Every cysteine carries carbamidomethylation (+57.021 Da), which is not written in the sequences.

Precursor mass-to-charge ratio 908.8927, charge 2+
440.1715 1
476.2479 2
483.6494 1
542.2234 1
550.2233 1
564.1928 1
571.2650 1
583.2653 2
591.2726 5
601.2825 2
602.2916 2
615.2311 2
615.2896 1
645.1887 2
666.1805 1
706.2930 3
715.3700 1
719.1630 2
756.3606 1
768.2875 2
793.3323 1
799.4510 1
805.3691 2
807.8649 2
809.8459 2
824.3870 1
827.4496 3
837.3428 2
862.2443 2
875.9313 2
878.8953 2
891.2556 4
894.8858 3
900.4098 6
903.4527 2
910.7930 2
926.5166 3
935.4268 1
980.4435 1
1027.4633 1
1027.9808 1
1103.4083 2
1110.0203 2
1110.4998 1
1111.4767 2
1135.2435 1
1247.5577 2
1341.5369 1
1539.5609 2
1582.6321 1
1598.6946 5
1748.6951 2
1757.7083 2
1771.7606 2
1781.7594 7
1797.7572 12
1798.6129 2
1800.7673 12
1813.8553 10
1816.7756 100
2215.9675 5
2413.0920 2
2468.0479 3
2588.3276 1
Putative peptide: KLEDDILVM(+15.99)DDQNSK with a calcium ion in place of two protons (+37.947 Da) (unlocalised)
Reliability: tentative
Runners-up: nothing close
Annotation:
440.1715 1 ?
476.2479 2 y4
483.6494 1 ?
542.2234 1 ?
550.2233 1 ?
564.1928 1 ?
571.2650 1 ?
583.2653 2 ?
591.2726 5 y5
601.2825 2 b5
602.2916 2 ?
615.2311 2 ?
615.2896 1 ?
645.1887 2 ?
666.1805 1 ?
706.2930 3 ?
715.3700 1 ?
719.1630 2 ?
756.3606 1 ?
768.2875 2 ?
793.3323 1 ?
799.4510 1 a7
805.3691 2 ?
807.8649 2 ?
809.8459 2 ?
824.3870 1 ?
827.4496 3 b7
837.3428 2 ?
862.2443 2 ?
875.9313 2 ?
878.8953 2 ?
891.2556 4 ?
894.8858 3 ?
900.4098 6 ?
903.4527 2 ?
910.7930 2 ?
926.5166 3 b8
935.4268 1 ?
980.4435 1 ?
1027.4633 1 ?
1027.9808 1 ?
1103.4083 2 ?
1110.0203 2 ?
1110.4998 1 ?
1111.4767 2 ?
1135.2435 1 ?
1247.5577 2 ?
1341.5369 1 ?
1539.5609 2 ?
1582.6321 1 ?
1598.6946 5 ?
1748.6951 2 ?
1757.7083 2 ?
1771.7606 2 ?
1781.7594 7 ?
1797.7572 12 ?
1798.6129 2 ?
1800.7673 12 ?
1813.8553 10 ?
1816.7756 100 ?
2215.9675 5 ?
2413.0920 2 ?
2468.0479 3 ?
2588.3276 1 ?

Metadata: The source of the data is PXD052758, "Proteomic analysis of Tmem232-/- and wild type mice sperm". In terms of species, the sample is from Mus musculus. Sample details: material: sperm from caudal epididymis; time: 8 weeks old; multiplexed genotypes: Tmem232 knockout and wild type. The digest was prepared with trypsin. Mass spectrometer used: timsTOF Pro. The peak lists were processed by MaxQuant, which moves fragments of known charge to their 1+ m/z.